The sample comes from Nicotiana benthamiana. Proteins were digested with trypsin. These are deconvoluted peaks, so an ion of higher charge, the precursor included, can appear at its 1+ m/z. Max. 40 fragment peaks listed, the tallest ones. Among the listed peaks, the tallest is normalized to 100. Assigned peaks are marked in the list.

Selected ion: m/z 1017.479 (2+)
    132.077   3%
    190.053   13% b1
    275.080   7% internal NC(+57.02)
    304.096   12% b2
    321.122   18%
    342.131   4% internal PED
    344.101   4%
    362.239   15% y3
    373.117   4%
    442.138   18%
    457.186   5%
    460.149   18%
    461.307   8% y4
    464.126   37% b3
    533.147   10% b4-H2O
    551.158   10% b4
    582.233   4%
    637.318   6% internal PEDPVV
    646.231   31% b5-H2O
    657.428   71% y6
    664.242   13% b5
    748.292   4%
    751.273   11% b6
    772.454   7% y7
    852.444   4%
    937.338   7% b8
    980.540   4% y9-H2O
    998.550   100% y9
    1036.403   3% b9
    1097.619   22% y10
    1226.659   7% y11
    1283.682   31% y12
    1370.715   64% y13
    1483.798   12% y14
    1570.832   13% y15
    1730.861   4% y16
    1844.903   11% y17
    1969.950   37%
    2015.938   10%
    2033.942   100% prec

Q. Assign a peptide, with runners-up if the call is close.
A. (+42.01)-M(+15.99)NC(+57.02)SISGEVPEDPVVSKK [0.99]